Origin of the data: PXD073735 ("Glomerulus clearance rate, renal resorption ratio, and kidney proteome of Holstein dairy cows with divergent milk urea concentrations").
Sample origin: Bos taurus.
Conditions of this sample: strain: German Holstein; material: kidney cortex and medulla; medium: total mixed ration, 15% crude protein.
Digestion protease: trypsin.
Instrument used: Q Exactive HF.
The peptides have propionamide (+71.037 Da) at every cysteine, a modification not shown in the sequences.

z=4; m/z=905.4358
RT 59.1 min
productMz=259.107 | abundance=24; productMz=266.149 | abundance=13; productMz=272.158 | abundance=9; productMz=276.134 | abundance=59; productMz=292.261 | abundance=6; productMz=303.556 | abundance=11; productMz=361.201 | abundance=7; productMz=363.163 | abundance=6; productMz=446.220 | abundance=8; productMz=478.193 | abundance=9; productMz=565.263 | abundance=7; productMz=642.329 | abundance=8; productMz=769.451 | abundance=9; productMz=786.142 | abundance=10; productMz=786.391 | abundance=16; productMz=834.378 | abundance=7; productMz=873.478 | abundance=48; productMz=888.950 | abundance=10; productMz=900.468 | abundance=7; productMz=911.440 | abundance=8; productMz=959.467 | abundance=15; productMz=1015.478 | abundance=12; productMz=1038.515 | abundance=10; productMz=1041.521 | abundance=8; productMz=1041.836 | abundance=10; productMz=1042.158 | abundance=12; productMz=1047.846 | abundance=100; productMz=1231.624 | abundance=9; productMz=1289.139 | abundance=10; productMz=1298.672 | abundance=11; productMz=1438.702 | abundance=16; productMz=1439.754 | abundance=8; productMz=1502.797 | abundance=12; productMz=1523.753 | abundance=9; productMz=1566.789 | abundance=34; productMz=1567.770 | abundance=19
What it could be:
* FQSDPPAPSDDSIKIEDREGITVYSTQFGGYAK: 0.90
Modified residues: none | Theoretical neutral mass: 3617.7162 Da | Error: -0.6 ppm | Explained intensity: 53% | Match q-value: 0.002 | Observed mass: 3617.714 Da
Assignments:
259.107  b(2)-NH3
266.149  PPA internal
272.158  GIT internal
276.134  b(2)
363.163  b(3)
478.193  b(4)
565.263  PPAPSD internal
642.329  y(6)
888.950  y(16)++
959.467  y(26)+++
1042.158  b(28)+++
1047.846  y(29)+++
1231.624  y(22)++
1289.139  y(23)++
1438.702  y(26)++